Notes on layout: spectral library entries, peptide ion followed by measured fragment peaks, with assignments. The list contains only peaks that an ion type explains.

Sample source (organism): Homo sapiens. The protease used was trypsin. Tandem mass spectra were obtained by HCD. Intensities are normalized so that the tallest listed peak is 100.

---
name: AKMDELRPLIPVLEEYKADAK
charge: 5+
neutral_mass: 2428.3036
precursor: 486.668
msms:
- [129.10, 75.0, "y1-H2O"]
- [130.09, 7.1, "y1-NH3"]
- [136.08, 5.7, "imm. Y"]
- [147.11, 11.5, "y1"]
- [169.13, 43.0, "internal PV-CO"]
- [183.15, 4.2, "internal PL-CO"]
- [197.13, 28.4, "internal PV"]
- [200.14, 20.2, "b2"]
- [211.14, 2.7, "internal PL"]
- [215.14, 11.9, "internal EL-CO"]
- [218.15, 45.5, "y2"]
- [243.13, 13.4, "internal EL"]
- [259.09, 2.5, "internal EE"]
- [292.17, 4.6, "internal YK"]
- [310.21, 6.5, "internal IPV"]
- [331.18, 2.7, "b3"]
- [333.17, 4.7, "y3"]
- [348.19, 5.0, "y6²⁺"]
- [372.18, 6.4, "internal LEE"]
- [404.21, 12.2, "y4"]
- [421.56, 24.2, "y11³⁺"]
- [422.72, 10.5, "b7²⁺"]
- [439.26, 5.4, "internal PVLE"]
- [446.21, 2.5, "b4"]
- [468.23, 5.9, "y8-H2O²⁺"]
- [471.25, 19.0, "b8²⁺"]
- [477.24, 9.3, "y8²⁺"]
- [478.23, 4.8, "internal YKAD"]
- [480.33, 4.7, "internal LRPL"]
- [527.79, 100.0, "b9²⁺"]
- [532.31, 9.2, "y5"]
- [533.78, 30.6, "y9²⁺"]
- [568.30, 6.0, "internal PVLEE"]
- [583.31, 11.4, "y10²⁺"]
- [584.33, 57.9, "b10²⁺"]
- [631.84, 37.4, "y11²⁺"]
- [695.37, 15.2, "y6"]
- [824.42, 19.7, "y7"]
- [844.43, 7.8, "b7"]
- [953.46, 20.9, "y8"]
- [1054.57, 9.4, "b9"]
- [1066.54, 25.0, "y9"]
Certainty: 0.99

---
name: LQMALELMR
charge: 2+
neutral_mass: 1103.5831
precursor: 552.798
msms:
- [175.12, 14.6, "y1"]
- [203.08, 3.7, "internal MA"]
- [225.12, 12.8, "b2-NH3"]
- [242.15, 33.0, "b2"]
- [243.13, 4.6, "internal LE"]
- [289.13, 3.7, "y2-NH3"]
- [306.16, 5.3, "y2"]
- [316.17, 4.3, "internal MAL"]
- [373.19, 3.6, "b3"]
- [402.21, 3.7, "y3-NH3"]
- [419.24, 12.8, "y3"]
- [445.21, 4.7, "internal MALE"]
- [487.25, 11.2, "y8-H2O²⁺"]
- [548.29, 15.3, "y4"]
- [661.37, 18.4, "y5"]
- [732.41, 42.3, "y6"]
- [863.45, 100.0, "y7"]
- [974.48, 17.1, "y8-NH3"]
- [991.50, 6.7, "y8"]
Certainty: 0.99

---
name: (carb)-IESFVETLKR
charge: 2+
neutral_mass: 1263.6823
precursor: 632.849
msms:
- [102.06, 3.3, "imm. E"]
- [120.08, 28.2, "imm. F"]
- [129.10, 100.0, "a1"]
- [157.10, 75.2, "b1"]
- [175.12, 27.2, "y1"]
- [199.07, 3.3, "internal ES-H2O"]
- [215.14, 11.7, "internal TL"]
- [217.08, 3.0, "internal ES"]
- [242.19, 3.9, "internal LK"]
- [286.14, 17.0, "b2"]
- [312.15, 3.8, "internal VET-H2O"]
- [330.17, 2.9, "internal VET"]
- [355.16, 17.2, "b3-H2O"]
- [416.30, 3.7, "y3"]
- [490.28, 2.7, "y8²⁺"]
- [502.22, 4.1, "b4-H2O"]
- [517.34, 15.3, "y4"]
- [628.37, 3.6, "y5-H2O"]
- [646.39, 30.7, "y5"]
- [745.46, 36.8, "y6"]
- [979.56, 26.6, "y8"]
- [1090.58, 3.1, "b9"]
- [1108.60, 21.6, "y9"]
Certainty: 0.99

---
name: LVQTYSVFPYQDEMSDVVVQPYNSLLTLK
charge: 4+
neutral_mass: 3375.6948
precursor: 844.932
msms:
- [120.08, 26.4, "imm. F"]
- [136.08, 8.4, "imm. Y"]
- [147.11, 4.7, "y1"]
- [171.15, 5.2, "internal VV-CO"]
- [185.17, 9.9, "a2"]
- [199.14, 5.7, "internal VV"]
- [213.16, 6.3, "b2"]
- [228.13, 17.9, "internal VQ"]
- [233.13, 17.5, "internal PY-CO"]
- [260.20, 4.0, "y2"]
- [261.12, 9.6, "internal PY"]
- [302.14, 4.7, "internal SDV"]
- [341.22, 7.0, "b3"]
- [361.25, 11.8, "y3"]
- [375.17, 5.9, "internal PYN"]
- [389.18, 18.8, "internal PYQ"]
- [401.20, 5.5, "internal SDVV"]
- [424.26, 4.2, "b4-H2O"]
- [442.27, 4.4, "b4"]
- [474.33, 6.9, "y4"]
- [504.21, 10.5, "internal PYQD"]
- [524.81, 27.8, "y9²⁺"]
- [579.83, 14.1, "y10-H2O²⁺"]
- [587.32, 9.3, "b5-H2O"]
- [605.33, 6.2, "b5"]
- [633.25, 9.1, "internal PYQDE"]
- [674.35, 3.9, "b6-H2O"]
- [674.45, 5.0, "y6"]
- [692.36, 4.4, "b6"]
- [773.42, 12.2, "b7-H2O"]
- [788.49, 10.9, "y7"]
- [791.43, 8.0, "b7"]
- [920.49, 12.8, "b8-H2O"]
- [938.50, 9.5, "b8"]
- [951.55, 6.0, "y8"]
- [1048.61, 100.0, "y9"]
- [1159.64, 13.5, "y10-NH3"]
- [1176.67, 18.6, "y10"]
- [1275.74, 10.5, "y11"]
Certainty: 0.99

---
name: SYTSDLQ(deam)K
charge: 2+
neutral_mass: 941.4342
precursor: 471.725
msms:
- [129.10, 16.4, "y1-H2O"]
- [130.09, 9.5, "y1-NH3"]
- [136.08, 41.7, "imm. Y"]
- [147.11, 20.2, "y1"]
- [201.12, 3.0, "internal DL-CO"]
- [215.14, 2.7, "internal LQ(deam)-CO"]
- [223.11, 100.0, "a2"]
- [229.12, 3.2, "internal DL"]
- [243.13, 3.0, "internal LQ(deam)"]
- [251.10, 9.4, "b2"]
- [258.15, 23.5, "y2-H2O"]
- [276.16, 32.8, "y2"]
- [286.10, 2.8, "internal TSD-H2O"]
- [304.11, 10.2, "internal TSD"]
- [389.24, 7.2, "y3"]
- [417.20, 3.7, "internal TSDL"]
- [419.20, 3.3, "y7-H2O²⁺"]
- [462.72, 5.9, "prec-H2O²⁺"]
- [504.27, 4.3, "y4"]
- [591.30, 13.2, "y5"]
- [674.33, 2.4, "y6-H2O"]
- [692.35, 48.7, "y6"]
- [837.40, 2.1, "y7-H2O"]
Certainty: 0.99